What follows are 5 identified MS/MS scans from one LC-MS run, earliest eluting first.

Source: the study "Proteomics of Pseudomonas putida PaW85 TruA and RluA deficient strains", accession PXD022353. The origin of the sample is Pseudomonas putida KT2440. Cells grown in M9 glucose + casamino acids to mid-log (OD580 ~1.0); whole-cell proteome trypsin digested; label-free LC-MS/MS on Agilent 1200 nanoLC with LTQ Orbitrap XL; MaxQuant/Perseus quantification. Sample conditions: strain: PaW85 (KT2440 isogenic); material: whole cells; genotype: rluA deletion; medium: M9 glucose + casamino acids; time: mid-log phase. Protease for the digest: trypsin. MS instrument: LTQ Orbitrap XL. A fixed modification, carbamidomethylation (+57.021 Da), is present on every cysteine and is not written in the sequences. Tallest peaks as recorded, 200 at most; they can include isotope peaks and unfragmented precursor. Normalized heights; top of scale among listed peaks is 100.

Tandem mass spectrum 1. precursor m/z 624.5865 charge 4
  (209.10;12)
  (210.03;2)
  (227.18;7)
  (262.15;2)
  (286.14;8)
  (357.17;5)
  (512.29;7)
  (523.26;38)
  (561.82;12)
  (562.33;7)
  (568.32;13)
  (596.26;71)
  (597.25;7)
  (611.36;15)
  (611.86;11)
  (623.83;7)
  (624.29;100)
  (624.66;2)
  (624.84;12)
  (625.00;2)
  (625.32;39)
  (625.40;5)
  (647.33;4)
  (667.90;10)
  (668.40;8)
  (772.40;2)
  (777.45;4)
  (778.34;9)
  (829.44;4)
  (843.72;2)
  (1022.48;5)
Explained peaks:
* 512.29 = b10++
* 561.82 = b11++
* 568.32 = y6+
* 611.36 = b12++
* 611.86 = b12++ 13C
* 667.90 = b13++
* 668.40 = b13++ 13C
* 772.40 = y8+
* 777.45 = b8-NH3+
* 829.44 = y9+
Candidate: VKGQARPGTQVVIMSNGGFGGLHGK
Probability: 90%
Protein: UDP-N-acetylmuramate--L-alanyl-gamma-D-glutamyl-meso-2,6-diaminoheptandioate ligase (mpl, Q88QE7); Protein's organism: Pseudomonas putida

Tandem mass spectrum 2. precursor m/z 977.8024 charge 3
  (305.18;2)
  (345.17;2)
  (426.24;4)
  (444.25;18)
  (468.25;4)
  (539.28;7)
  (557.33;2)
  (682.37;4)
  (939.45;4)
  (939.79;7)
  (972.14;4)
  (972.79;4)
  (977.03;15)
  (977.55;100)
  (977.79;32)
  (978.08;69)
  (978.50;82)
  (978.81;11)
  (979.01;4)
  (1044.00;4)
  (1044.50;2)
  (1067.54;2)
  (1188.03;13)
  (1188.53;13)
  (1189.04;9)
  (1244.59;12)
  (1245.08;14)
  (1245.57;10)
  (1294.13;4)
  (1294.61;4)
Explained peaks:
* 305.18 = y3+
* 345.17 = b3+
* 426.24 = y8++
* 444.25 = b4+
* 468.25 = y4+
* 539.28 = y5+
* 557.33 = b5+
* 972.14 = precursor-NH3+++
* 1044.00 = y20++
* 1044.50 = y20++ 13C
* 1067.54 = y10+
* 1188.03 = y22++
* 1188.53 = y22++ 13C
* 1189.04 = y22++ 13C2
* 1244.59 = y23++
* 1245.08 = y23++ 13C
* 1294.13 = y24++
* 1294.61 = b12+
Candidate: DTKVICQGFTGSQGTFHSEQAIAYGTK
Probability: 90%
Protein: Succinate--CoA ligase [ADP-forming] subunit alpha (sucD, Q88FB3); Protein's organism: Pseudomonas putida

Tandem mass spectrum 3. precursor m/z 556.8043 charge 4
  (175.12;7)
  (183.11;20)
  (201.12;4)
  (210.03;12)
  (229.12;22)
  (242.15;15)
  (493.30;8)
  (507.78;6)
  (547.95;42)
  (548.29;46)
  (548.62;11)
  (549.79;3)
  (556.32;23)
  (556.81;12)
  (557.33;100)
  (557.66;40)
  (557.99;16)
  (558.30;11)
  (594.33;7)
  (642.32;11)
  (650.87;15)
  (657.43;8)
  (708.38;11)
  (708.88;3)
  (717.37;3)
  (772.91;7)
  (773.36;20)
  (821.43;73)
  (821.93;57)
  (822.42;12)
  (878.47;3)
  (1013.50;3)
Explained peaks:
* 175.12 = y1+
* 183.11 = internal IS-H2O
* 201.12 = internal IS
* 229.12 = internal VE
* 242.15 = b2+
* 493.30 = y8++
* 547.95 = y14+++
* 548.29 = y14+++ 13C
* 548.62 = y14+++ 13C2
* 594.33 = y10++
* 650.87 = y11++
* 708.38 = y12++
* 708.88 = y12++ 13C
* 772.91 = y13++
* 821.43 = y14++
* 821.93 = y14++ 13C
Candidate: IQVELPEDISDKDRQGILR
Probability: 90%
Protein: Cofactor of beta-methylthiolation of ribosomal protein S12 (ycaO, Q88GU7); Protein's organism: Pseudomonas putida

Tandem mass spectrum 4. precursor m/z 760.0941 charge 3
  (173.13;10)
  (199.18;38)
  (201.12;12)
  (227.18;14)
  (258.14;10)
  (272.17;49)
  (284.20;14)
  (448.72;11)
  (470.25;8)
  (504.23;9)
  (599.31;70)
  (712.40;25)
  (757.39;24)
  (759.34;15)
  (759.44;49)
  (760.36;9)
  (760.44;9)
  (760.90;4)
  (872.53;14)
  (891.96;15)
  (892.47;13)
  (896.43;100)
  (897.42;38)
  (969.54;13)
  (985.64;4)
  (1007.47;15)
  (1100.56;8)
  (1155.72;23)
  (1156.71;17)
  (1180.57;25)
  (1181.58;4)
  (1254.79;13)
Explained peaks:
* 199.18 = a2+
* 227.18 = b2+
* 284.20 = b3+
* 448.72 = y7++
* 470.25 = y3+
* 504.23 = y8-NH3++
* 872.53 = b9+
* 891.96 = y16++
* 892.47 = y16++ 13C
* 896.43 = y7+
* 897.42 = y7+ 13C
* 1007.47 = y8-NH3+
* 1155.72 = b12+
* 1180.57 = y10+
* 1254.79 = b13+
Candidate: ILGLVPHAAILGVQPVDDWHK
Probability: 90%
Protein: Lipoprotein releasing system, permease protein (lolE, Q88KY3); Protein's organism: Pseudomonas putida

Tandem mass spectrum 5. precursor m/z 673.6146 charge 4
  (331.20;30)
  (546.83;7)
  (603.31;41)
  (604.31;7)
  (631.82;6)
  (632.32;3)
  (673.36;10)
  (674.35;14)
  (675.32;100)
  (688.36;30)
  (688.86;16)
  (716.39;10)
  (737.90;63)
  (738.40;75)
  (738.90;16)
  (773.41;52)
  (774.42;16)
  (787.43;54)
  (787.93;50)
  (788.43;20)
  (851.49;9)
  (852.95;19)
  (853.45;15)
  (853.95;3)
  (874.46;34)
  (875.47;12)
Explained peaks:
* 331.20 = y3+
* 603.31 = y6+
* 604.31 = y6+ 13C
* 631.82 = b11++
* 632.32 = b11++ 13C
* 688.36 = b12++
* 688.86 = b12++ 13C
* 716.39 = y7+
* 737.90 = b13++
* 738.40 = b13++ 13C
* 738.90 = b13++ 13C2
* 773.41 = y8+
* 774.42 = y8+ 13C
* 787.43 = b14++
* 787.93 = b14++ 13C
* 788.43 = b14++ 13C2
* 852.95 = b15++
* 853.45 = b15++ 13C
* 853.95 = b15++ 13C2
* 874.46 = y9+
* 875.47 = y9+ 13C
Candidate: IKEDPSLNHDILVVMLTGISNAPSK
Probability: 90%
Protein: histidine kinase (PP_4824, Q88DK1); Protein's organism: Pseudomonas putida